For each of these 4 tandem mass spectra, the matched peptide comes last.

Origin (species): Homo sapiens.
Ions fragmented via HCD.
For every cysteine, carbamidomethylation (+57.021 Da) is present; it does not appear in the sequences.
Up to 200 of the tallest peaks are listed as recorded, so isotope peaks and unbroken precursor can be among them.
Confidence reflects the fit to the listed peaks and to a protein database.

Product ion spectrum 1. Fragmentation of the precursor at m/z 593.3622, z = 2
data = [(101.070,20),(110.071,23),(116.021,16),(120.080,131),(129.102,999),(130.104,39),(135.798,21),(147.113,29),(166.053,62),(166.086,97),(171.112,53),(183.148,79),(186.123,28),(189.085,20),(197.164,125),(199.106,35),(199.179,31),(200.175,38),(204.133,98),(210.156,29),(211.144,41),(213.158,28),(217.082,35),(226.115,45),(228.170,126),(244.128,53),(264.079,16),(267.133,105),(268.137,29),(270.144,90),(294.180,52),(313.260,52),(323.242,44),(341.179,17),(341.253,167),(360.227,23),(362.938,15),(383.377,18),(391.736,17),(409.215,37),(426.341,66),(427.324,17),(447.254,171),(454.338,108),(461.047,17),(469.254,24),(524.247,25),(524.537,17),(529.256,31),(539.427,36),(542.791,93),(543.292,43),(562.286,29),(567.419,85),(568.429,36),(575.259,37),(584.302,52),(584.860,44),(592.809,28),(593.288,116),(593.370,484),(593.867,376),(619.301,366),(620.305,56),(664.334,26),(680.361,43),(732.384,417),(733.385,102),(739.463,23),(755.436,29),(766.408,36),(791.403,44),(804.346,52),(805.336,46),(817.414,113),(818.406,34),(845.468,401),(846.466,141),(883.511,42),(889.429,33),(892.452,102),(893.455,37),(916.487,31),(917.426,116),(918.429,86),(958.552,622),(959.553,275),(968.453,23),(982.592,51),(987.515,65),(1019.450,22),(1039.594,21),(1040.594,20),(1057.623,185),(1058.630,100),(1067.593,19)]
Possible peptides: {"KVIILGDSGVGK": "99%"}
Elemental formula: C53H96N14O16
Calculated monoisotopic mass: 1184.7129 Da
Matched intensity: 60%
Organism: Homo sapiens
Fragment ions: 129.102 = y1-18, 130.104 = y1-18 iso1, 147.113 = y1, 171.112 = internal LG, 186.123 = y2-18, 200.175 = a2, 204.133 = y2, 210.156 = b2-18, 211.144 = b2-17, 213.158 = internal VI, 226.115 = internal SGV-18, 228.170 = b2, 244.128 = internal SGV, 313.260 = a3, 323.242 = b3-18, 341.253 = b3, 360.227 = y4, 426.341 = a4, 447.254 = y5, 454.338 = b4, 539.427 = a5, 562.286 = y6, 567.419 = b5, 619.301 = y7, 620.305 = y7 iso1, 732.384 = y8, 733.385 = y8 iso1, 739.463 = b7, 845.468 = y9, 846.466 = y9 iso1, 883.511 = b9, 958.552 = y10, 959.553 = y10 iso1, 982.592 = b10, 1039.594 = b11, 1040.594 = b11 iso1, 1057.623 = y11, 1058.630 = y11 iso1

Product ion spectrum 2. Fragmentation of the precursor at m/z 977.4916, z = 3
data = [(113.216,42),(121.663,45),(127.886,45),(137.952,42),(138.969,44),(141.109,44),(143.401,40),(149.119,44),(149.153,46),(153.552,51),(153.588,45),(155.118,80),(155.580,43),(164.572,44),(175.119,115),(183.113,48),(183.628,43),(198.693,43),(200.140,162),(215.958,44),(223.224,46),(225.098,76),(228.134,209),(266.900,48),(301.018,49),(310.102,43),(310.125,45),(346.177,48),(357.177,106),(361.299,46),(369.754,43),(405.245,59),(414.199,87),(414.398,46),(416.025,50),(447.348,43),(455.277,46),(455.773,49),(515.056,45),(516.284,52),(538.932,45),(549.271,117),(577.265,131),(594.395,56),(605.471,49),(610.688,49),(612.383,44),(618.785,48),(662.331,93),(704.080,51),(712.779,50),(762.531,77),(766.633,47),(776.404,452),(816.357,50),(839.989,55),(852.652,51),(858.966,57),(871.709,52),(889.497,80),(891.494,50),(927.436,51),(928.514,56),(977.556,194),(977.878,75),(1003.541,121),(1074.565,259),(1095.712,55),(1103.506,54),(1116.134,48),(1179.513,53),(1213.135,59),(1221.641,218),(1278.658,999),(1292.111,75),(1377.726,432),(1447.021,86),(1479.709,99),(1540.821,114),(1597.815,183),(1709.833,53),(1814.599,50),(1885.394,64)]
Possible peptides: {"SSTM(+15.99)VAQQKNLEGYVGFANLPNQVYR": "90%"}
Elemental formula: C128H200N36O41S
Calculated monoisotopic mass: 2929.4392 Da
Matched intensity: 48%
Organism: Homo sapiens
Fragment ions: 175.119 = y1, 200.140 = internal NL-28, 228.134 = internal NL, 357.177 = internal NLE, 414.199 = internal NLEG, 662.331 = y5-17, 776.404 = y6, 889.497 = y7, 1003.541 = y8, 1074.565 = y9, 1221.641 = y10, 1278.658 = y11, 1377.726 = y12, 1597.815 = y14, 1709.833 = b16

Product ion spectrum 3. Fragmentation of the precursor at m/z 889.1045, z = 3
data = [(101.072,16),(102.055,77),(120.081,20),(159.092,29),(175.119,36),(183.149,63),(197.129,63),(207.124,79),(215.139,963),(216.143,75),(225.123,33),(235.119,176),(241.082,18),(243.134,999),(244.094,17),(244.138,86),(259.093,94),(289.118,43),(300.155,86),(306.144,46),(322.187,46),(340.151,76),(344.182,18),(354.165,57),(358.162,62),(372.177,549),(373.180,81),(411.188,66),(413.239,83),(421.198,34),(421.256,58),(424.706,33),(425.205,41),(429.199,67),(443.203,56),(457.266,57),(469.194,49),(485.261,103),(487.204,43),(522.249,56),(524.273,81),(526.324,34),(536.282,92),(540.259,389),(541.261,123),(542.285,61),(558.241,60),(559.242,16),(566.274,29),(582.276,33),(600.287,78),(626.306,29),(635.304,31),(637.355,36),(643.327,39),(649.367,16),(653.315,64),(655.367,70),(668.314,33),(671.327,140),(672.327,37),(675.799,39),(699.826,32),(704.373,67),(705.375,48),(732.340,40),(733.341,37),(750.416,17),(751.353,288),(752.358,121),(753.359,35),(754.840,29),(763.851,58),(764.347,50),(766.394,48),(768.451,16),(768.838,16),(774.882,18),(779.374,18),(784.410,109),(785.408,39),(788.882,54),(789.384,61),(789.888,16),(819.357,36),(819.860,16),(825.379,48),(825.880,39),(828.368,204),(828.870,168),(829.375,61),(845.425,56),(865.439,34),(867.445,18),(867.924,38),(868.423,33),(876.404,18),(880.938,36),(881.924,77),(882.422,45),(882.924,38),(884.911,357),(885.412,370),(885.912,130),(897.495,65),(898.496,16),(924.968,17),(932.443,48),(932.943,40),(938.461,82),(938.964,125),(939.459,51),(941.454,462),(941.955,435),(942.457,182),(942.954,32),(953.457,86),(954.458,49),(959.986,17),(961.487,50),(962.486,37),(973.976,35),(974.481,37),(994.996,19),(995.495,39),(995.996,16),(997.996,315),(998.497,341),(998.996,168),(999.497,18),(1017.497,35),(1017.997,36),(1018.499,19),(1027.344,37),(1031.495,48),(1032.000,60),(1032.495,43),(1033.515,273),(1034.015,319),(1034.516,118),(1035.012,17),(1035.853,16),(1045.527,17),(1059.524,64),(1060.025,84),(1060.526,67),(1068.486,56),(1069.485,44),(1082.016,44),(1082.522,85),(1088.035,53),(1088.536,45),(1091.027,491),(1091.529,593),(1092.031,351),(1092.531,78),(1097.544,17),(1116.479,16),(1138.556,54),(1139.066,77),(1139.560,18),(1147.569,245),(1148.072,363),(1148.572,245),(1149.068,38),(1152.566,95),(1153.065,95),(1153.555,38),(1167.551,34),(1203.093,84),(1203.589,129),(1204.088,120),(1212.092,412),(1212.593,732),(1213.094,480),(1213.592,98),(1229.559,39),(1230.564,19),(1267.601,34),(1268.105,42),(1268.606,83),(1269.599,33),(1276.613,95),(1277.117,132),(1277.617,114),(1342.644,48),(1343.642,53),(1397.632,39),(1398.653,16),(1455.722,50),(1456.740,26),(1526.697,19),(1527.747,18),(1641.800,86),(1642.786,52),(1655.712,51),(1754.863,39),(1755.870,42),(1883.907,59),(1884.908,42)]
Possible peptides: {"LEELDALLLEEETVDREQPHWT": "99%"}
Elemental formula: C117H181N29O42
Calculated monoisotopic mass: 2664.2919 Da
Matched intensity: 77%
Organism: Homo sapiens
Fragment ions: 101.072 = immonium Q, 102.055 = y1-18, 159.092 = immonium W, 207.124 = internal PH-28, 215.139 = a2, 216.143 = a2 iso1, 225.123 = b2-18, 235.119 = internal PH, 241.082 = internal EE-18, 243.134 = b2, 244.138 = b2 iso1, 259.093 = internal EE, 300.155 = internal LDA, 306.144 = y2, 340.151 = internal ELD-18, 344.182 = a3, 354.165 = b3-18, 358.162 = internal ELD, 372.177 = b3, 373.180 = b3 iso1, 413.239 = internal LDAL, 421.198 = internal PHW, 429.199 = internal ELDA, 443.203 = y3, 457.266 = a4, 485.261 = b4, 487.204 = internal EELD, 522.249 = y4-18, 540.259 = y4, 541.261 = y4 iso1, 582.276 = b5-18, 600.287 = b5, 643.327 = a6, 653.315 = b6-18, 668.314 = y5, 671.327 = b6, 672.327 = b6 iso1, 754.840 = y12-18^2, 763.851 = y12^2, 764.347 = y12^2 iso1, 766.394 = b7-18, 784.410 = b7, 785.408 = b7 iso1, 819.357 = y13-18^2, 819.860 = y13-18^2 iso1, 828.368 = y13^2, 828.870 = y13^2 iso1, 829.375 = y13^2 iso2, 876.404 = y14-17^2, 884.911 = y14^2, 885.412 = y14^2 iso1, 885.912 = y14^2 iso2, 897.495 = b8, 898.496 = b8 iso1, 932.443 = y15-18^2, 932.943 = y15-18^2 iso1, 941.454 = y15^2, 941.955 = y15^2 iso1, 942.457 = y15^2 iso2, 942.954 = y15^2 iso3, 953.457 = y7, 954.458 = y7 iso1, 997.996 = y16^2, 998.497 = y16^2 iso1, 998.996 = y16^2 iso2, 999.497 = y16^2 iso3, 1033.515 = y17^2, 1034.015 = y17^2 iso1, 1034.516 = y17^2 iso2, 1035.012 = y17^2 iso3, 1068.486 = y8, 1069.485 = y8 iso1, 1082.016 = y18-18^2, 1082.522 = y18-17^2, 1091.027 = y18^2, 1091.529 = y18^2 iso1, 1092.031 = y18^2 iso2, 1092.531 = y18^2 iso3, 1138.556 = y19-18^2, 1139.066 = y19-18^2 iso1, 1139.560 = y19-18^2 iso2, 1147.569 = y19^2, 1148.072 = y19^2 iso1, 1148.572 = y19^2 iso2, 1149.068 = y19^2 iso3, 1167.551 = y9, 1203.093 = y20-18^2, 1203.589 = y20-18^2 iso1, 1204.088 = y20-18^2 iso2, 1212.092 = y20^2, 1212.593 = y20^2 iso1, 1213.094 = y20^2 iso2, 1213.592 = y20^2 iso3, 1267.601 = y21-18^2, 1268.105 = y21-18^2 iso1, 1268.606 = y10, 1269.599 = y10 iso1, 1276.613 = y21^2, 1277.117 = y21^2 iso1, 1277.617 = y21^2 iso2, 1526.697 = y12

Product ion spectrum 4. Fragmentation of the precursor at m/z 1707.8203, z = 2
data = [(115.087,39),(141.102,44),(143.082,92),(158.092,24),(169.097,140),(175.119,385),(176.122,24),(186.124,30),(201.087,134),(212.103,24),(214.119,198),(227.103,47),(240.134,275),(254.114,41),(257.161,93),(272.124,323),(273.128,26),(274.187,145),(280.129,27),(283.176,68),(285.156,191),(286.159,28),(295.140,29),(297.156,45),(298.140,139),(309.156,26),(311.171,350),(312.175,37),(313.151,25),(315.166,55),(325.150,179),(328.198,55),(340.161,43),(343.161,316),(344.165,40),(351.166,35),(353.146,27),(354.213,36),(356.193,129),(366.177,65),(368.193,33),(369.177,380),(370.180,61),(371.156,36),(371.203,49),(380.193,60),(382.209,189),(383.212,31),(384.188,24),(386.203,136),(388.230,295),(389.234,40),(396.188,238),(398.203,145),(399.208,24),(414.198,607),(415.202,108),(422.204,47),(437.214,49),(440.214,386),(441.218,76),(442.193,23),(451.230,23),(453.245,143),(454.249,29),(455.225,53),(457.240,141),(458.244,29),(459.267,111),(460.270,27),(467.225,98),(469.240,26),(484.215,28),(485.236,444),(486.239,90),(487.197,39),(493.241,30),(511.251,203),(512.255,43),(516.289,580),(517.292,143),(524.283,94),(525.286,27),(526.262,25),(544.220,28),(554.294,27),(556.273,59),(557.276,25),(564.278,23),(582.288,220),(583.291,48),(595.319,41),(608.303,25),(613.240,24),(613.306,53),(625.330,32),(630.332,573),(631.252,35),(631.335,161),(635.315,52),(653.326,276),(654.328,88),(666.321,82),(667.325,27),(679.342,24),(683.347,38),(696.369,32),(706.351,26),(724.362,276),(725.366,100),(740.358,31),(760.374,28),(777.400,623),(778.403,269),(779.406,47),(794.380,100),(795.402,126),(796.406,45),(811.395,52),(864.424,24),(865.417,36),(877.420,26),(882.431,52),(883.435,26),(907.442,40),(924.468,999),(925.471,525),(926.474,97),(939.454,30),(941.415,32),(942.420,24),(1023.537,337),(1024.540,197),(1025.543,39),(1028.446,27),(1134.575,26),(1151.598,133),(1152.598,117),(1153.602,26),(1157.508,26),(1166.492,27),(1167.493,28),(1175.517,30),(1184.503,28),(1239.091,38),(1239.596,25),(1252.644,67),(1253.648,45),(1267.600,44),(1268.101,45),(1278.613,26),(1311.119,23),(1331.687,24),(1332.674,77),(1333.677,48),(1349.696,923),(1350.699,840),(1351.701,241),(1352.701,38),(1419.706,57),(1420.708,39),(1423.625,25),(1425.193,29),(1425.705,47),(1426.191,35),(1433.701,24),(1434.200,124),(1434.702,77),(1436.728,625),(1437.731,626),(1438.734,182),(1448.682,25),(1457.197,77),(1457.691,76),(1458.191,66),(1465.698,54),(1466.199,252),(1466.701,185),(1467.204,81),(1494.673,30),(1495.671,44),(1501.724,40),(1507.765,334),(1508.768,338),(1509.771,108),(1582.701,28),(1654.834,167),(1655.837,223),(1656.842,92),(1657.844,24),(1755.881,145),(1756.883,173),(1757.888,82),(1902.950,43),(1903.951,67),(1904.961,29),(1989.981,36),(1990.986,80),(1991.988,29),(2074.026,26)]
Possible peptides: {"AEAAAAPAAASGPNQM(+15.99)SFTFASPTQVFFNGANVR": "99%"}
Elemental formula: C150H224N42O48S
Calculated monoisotopic mass: 3413.6099 Da
Matched intensity: 80%
Organism: Homo sapiens
Fragment ions: 115.087 = internal AA-28, 141.102 = internal AP-28, 143.082 = internal AA, 158.092 = y1-17, 169.097 = internal AP, 175.119 = y1, 176.122 = y1 iso1, 186.124 = internal NV-28, 201.087 = b2, 212.103 = internal PN, 214.119 = internal NV, 240.134 = internal AAP, 254.114 = b3-18, 257.161 = y2-17, 272.124 = b3, 273.128 = b3 iso1, 274.187 = y2, 285.156 = internal ANV, 286.159 = internal ANV iso1, 311.171 = internal AAAP, 312.175 = internal AAAP iso1, 313.151 = internal ASGP, 315.166 = a4, 325.150 = b4-18, 340.161 = internal PNQ, 343.161 = b4, 344.165 = b4 iso1, 371.203 = y3-17, 386.203 = a5, 388.230 = y3, 389.234 = y3 iso1, 396.188 = b5-18, 398.203 = internal PAAAS, 399.208 = internal PAAAS iso1, 414.198 = b5, 415.202 = b5 iso1, 455.225 = internal PAAASG, 457.240 = a6, 458.244 = a6 iso1, 459.267 = y4, 460.270 = y4 iso1, 467.225 = b6-18, 485.236 = b6, 486.239 = b6 iso1, 487.197 = internal PNQM(+15.99), 516.289 = y5, 517.292 = y5 iso1, 554.294 = a7, 564.278 = b7-18, 582.288 = b7, 583.291 = b7 iso1, 613.306 = y6-17, 625.330 = a8, 630.332 = y6, 631.335 = y6 iso1, 635.315 = b8-18, 653.326 = b8, 654.328 = b8 iso1, 696.369 = a9, 706.351 = b9-18, 724.362 = b9, 725.366 = b9 iso1, 760.374 = y7-17, 777.400 = y7, 778.403 = y7 iso1, 779.406 = y7 iso2, 795.402 = b10, 796.406 = b10 iso1, 864.424 = b11-18, 882.431 = b11, 883.435 = b11 iso1, 907.442 = y8-17, 924.468 = y8, 925.471 = y8 iso1, 926.474 = y8 iso2, 939.454 = b12, 1023.537 = y9, 1024.540 = y9 iso1, 1025.543 = y9 iso2, 1134.575 = y10-17, 1151.598 = y10, 1152.598 = y10 iso1, 1153.602 = y10 iso2, 1252.644 = y11, 1253.648 = y11 iso1, 1278.613 = b15, 1331.687 = y12-18, 1332.674 = y12-17, 1333.677 = y12-17 iso1, 1349.696 = y12, 1350.699 = y12 iso1, 1351.701 = y12 iso2, 1352.701 = y12 iso3, 1419.706 = y13-17, 1420.708 = y13-17 iso1, 1433.701 = y28-64^2, 1436.728 = y13, 1437.731 = y13 iso1, 1438.734 = y13 iso2, 1448.682 = b17-64, 1457.197 = y28-17^2, 1457.691 = y28-17^2 iso1, 1458.191 = y28-17^2 iso2, 1465.698 = y28^2, 1494.673 = b17-18, 1495.671 = b17-18 iso1, 1507.765 = y14, 1508.768 = y14 iso1, 1509.771 = y14 iso2, 1654.834 = y15, 1655.837 = y15 iso1, 1656.842 = y15 iso2, 1657.844 = y15 iso3, 1755.881 = y16, 1756.883 = y16 iso1, 1757.888 = y16 iso2, 1902.950 = y17, 1903.951 = y17 iso1, 1904.961 = y17 iso2, 1989.981 = y18, 1990.986 = y18 iso1, 1991.988 = y18 iso2